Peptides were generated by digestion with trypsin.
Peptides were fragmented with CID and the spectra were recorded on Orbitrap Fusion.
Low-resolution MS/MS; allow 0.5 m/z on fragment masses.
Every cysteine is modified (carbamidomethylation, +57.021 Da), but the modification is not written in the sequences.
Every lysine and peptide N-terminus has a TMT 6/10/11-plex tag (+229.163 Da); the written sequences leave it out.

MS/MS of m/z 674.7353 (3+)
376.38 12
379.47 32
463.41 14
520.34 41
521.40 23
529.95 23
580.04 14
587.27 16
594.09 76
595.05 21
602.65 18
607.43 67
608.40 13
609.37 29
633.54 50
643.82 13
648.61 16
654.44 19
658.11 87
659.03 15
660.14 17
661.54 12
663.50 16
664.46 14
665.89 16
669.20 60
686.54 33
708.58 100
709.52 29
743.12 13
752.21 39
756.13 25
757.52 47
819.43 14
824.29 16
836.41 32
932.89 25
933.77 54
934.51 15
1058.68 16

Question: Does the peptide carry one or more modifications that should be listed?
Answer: No, none.

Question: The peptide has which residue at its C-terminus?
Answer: Residue: lysine (K).

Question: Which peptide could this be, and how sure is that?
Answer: KVAPGFQQTSGSK, 99%

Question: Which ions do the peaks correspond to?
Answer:
ion	m/z
y1	376.38
b3^2+	379.47
y2	463.41
y3	520.34
b6^2+	529.95
b7^2+	594.09
y4	607.43
y4 isotope	608.40
y10^2+	633.54
b8^2+	658.11
b2	686.54
b9^2+ or y5	708.58
b10-H2O^2+	743.12
b10^2+	752.21
b3	757.52
y6-NH3	819.43
b12^2+	824.29
y6	836.41
b6	1058.68

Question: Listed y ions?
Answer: y1, y2, y3, y4, y6 and y10.